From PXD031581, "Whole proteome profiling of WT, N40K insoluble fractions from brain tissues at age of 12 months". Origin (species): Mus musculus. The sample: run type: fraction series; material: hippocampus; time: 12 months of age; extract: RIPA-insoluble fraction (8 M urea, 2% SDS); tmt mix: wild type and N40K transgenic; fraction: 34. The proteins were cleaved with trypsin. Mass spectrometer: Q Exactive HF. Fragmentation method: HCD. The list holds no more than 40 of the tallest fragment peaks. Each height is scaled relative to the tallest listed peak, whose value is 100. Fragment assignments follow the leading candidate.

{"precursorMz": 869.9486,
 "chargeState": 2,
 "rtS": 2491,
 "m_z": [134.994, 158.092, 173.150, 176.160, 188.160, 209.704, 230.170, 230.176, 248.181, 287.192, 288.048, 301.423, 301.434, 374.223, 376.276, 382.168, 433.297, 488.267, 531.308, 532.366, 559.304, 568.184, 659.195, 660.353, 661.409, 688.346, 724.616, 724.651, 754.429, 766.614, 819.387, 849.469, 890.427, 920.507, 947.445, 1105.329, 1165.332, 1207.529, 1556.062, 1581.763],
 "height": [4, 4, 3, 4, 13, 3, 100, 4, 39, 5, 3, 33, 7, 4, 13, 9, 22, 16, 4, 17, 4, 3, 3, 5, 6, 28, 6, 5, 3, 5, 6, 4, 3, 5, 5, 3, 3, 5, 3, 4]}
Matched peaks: 376.28 (y1 +K[+229.1629]); 433.30 (y2 +G); 532.37 (y3 +V); 661.41 (y4 +E); 849.47 (y6 +GM); 920.51 (y7 +A); 287.19 (b1 +[+229.1629]-G); 374.22 (b2 +S); 488.27 (b3 +N); 559.30 (b4 +A); 688.35 (b5 +E); 819.39 (b6 +M); 890.43 (b7 +A); 947.45 (b8 +G); 1207.53 (b10 +ME); 531.31 (a4); 660.35 (a5); 230.17 (cleaved tag)
Ranking:
  [+229.1629]-GSNAEMAGMEVGK[+229.1629] [very strong]
Modifications: a TMT 6/10/11-plex tag on the N-terminus and a TMT 6/10/11-plex tag on K13
Monoisotopic mass: 1737.8795 Da
Error: +1.8 ppm
Explained intensity: 60%
Protein match: Phosphatidylinositol 3,4,5-trisphosphate-dependent Rac exchanger 2 protein (Prex2, Q3LAC4)
Taxon: Mus musculus